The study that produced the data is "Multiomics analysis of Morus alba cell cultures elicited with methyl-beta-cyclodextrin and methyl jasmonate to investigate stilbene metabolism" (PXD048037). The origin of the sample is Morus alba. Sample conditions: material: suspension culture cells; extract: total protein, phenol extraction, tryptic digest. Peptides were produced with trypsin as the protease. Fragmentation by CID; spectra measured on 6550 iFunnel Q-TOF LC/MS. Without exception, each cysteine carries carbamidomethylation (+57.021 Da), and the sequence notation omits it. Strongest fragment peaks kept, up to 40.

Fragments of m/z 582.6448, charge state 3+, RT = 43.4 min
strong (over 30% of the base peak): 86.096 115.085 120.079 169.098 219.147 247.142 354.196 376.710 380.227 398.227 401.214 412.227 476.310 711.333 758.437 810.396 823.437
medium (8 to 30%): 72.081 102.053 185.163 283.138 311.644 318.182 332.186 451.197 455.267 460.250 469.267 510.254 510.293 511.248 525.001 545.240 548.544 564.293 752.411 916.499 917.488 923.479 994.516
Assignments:
y4	510.254
y6	711.333
y7	810.396
y8	923.479
y9	994.516
b7	752.411
b7^2+	376.710
b8	823.437
b8^2+	412.227
b9-NH3^2+	460.250
imm(V)	72.081
imm(L/I)	86.096
Peptide candidates:
- KHTSNALALVNSYAEK [probable]
Calculated monoisotopic mass: 1744.9108 Da
Explained intensity: 37%
Bonds covered: 5 of 15
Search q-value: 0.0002
Residues the ladder does not order: K1-L7, N11-S12, Y13-K16